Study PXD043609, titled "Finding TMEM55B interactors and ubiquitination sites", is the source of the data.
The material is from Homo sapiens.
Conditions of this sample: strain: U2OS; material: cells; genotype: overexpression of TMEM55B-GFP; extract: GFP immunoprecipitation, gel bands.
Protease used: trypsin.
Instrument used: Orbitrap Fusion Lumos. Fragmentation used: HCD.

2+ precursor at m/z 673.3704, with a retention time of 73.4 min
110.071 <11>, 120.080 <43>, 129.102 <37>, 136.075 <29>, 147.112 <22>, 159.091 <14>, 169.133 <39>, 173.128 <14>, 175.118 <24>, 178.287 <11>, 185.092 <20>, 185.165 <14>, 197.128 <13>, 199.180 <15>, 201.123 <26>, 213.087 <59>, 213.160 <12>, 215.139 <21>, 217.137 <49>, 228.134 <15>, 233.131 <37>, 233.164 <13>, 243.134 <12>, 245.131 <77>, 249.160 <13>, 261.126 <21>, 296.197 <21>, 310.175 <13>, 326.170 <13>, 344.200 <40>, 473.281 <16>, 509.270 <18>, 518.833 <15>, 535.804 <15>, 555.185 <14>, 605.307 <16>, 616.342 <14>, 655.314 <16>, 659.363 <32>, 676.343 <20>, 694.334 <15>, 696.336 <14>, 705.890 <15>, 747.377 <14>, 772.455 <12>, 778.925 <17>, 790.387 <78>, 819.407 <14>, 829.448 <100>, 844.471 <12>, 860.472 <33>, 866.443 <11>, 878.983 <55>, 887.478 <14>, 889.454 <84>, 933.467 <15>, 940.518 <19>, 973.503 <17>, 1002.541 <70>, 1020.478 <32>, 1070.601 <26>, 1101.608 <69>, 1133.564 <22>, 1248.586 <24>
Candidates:
1) LMVLVNAVEMAR, 0.99
PTMs: none
Formula: C58H104N16O16S2
Theoretical neutral mass: 1344.7258 Da
Precursor error: +0.4 ppm
Explained intensity: 31%
Assignments: 175.118 -> y1, 217.137 -> a2, 245.131 -> b2, 344.200 -> b3, 605.307 -> y5, 676.343 -> y6, 790.387 -> y7, 889.454 -> y8, 1002.541 -> y9, 1101.608 -> y10